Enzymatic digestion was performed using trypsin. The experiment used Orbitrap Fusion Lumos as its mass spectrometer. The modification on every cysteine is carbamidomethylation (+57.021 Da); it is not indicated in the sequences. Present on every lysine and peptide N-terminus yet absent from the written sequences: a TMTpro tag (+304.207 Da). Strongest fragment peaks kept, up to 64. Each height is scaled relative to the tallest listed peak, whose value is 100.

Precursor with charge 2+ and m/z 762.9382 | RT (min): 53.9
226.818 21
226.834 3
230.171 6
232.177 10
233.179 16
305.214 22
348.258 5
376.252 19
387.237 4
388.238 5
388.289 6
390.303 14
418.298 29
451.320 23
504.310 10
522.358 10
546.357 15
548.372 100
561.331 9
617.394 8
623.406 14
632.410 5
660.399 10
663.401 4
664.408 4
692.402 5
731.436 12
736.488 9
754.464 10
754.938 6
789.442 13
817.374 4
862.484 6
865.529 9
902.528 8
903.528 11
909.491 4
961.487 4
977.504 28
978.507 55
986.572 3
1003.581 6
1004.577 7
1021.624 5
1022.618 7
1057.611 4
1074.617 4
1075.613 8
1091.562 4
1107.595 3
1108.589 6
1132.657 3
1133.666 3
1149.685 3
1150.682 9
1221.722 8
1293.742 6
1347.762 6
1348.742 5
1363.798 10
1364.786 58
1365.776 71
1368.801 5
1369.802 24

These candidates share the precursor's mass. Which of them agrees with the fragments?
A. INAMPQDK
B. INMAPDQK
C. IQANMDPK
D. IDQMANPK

Chosen: C (IQANMDPK).

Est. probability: 99%
Annotated peaks: 305.214 is intact tag | 390.303 is a1 | 418.298 is b1 | 451.320 is y1 | 546.357 is b2 | 548.372 is y2 | 617.394 is b3 | 663.401 is y3 | 731.436 is b4 | 862.484 is b5 | 977.504 is b6